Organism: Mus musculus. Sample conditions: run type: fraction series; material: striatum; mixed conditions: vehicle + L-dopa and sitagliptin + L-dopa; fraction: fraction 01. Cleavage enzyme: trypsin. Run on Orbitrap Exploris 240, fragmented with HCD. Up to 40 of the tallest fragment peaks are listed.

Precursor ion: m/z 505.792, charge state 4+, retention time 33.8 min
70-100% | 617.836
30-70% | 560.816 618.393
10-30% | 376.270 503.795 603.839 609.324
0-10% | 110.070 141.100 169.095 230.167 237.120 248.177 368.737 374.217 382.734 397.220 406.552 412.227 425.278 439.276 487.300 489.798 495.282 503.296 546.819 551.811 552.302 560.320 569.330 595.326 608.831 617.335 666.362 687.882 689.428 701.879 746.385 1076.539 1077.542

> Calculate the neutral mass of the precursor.
2019.139 Da, obtained as 4 × (m/z − 1.00728).

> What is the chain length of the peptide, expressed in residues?
Length: 14 residues.

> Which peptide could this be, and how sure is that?
  [TMT6plex]-AIRGHLENNPALEK[TMT6plex], probability 0.99

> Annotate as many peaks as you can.
376.270 = y1+ | 618.393 = y3+ | 689.428 = y4+ | 382.734 = b5++ | 439.276 = b6++ | 503.795 = b7++ | 560.816 = b8++ | 374.217 = b8+++ | 617.836 = b9++ | 412.227 = b9+++ | 666.362 = b10++ | 701.879 = b11++ | 487.300 = y2-H2O+ | 495.282 = b7-NH3++ | 551.811 = b8-H2O++ | 552.302 = b8-NH3++ | 608.831 = b9-H2O++ | 609.324 = b9-NH3++ | 141.100 = int. PA-CO | 169.095 = int. PA | 110.070 = imm. H | 230.167 = whole tag

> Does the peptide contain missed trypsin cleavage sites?
1 altogether: after R3.

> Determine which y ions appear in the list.
y1, y3 and y4.

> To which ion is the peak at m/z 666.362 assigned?
You are looking at b10++ at m/z 666.362, which corresponds to the first 10 residues (AIRGHLENNP), charge 2+.